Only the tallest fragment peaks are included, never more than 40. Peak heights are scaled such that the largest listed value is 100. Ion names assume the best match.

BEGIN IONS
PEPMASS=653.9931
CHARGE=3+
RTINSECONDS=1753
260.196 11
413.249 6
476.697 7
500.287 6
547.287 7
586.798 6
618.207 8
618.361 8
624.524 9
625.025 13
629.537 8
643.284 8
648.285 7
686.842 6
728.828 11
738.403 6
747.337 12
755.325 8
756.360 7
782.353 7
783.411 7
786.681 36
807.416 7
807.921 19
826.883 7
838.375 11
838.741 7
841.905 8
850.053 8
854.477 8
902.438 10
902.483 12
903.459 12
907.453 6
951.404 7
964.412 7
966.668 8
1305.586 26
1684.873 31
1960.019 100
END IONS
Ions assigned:
y2 +LK: 260.196
y8: 902.438
y13^2+: 807.416
y14 +A: 1684.873
b15^2+: 907.453
b14-18^2+: 841.905
Hits:
1) (cam)-FAAYEKKYPEEASELK (long shot)
Neutral mass: 1958.957 Da

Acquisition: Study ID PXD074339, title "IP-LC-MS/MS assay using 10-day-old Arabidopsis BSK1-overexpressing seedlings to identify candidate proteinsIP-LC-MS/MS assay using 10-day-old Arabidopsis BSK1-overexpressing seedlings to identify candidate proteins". Species sampled: Arabidopsis thaliana. The sample: material: seedlings; time: 10 days; extract: anti-GFP immunoprecipitation. The protein sample was treated with trypsin for digestion. Instrument: timsTOF Pro; fragmentation: CID.